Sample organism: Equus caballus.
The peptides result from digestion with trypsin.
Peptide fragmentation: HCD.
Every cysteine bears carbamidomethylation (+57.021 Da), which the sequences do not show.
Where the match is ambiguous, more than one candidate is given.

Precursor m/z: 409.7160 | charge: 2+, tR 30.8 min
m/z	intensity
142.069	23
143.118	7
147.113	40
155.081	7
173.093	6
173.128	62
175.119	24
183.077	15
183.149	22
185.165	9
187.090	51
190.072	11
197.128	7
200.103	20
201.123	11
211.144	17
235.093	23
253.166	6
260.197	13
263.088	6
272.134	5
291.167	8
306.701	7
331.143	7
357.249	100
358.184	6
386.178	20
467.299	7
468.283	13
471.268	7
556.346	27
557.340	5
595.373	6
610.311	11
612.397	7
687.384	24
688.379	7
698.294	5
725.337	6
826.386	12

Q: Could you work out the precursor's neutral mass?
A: The neutral mass is 817.417 Da, from (m/z − 1.00728) × 2.

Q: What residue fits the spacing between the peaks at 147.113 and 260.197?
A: Observed 113.084, residue mass 113.084, matched to leucine or isoleucine (L/I).

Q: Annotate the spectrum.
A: y1+ +K = 147.11, y2+ +L = 260.20, y3+ +P = 357.25, y5+ +AQ = 556.35, y6+ +M = 687.38, b2+ +MM = 263.09, y4-H2O+ = 467.30, y4-NH3+ = 468.28, a2+ = 235.09, int MAQ = 331.14

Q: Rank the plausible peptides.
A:
1. MMAQPLK	99%

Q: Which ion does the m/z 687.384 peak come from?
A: Peak at m/z 687.384, assigned y6+: the last 6 residues (MAQPLK), charge 1+.

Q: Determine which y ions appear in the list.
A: y1, y2, y3, y5 and y6.

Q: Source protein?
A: Serine hydroxymethyltransferase (SHMT1, A0A9L0TGS9), residues 67 to 73.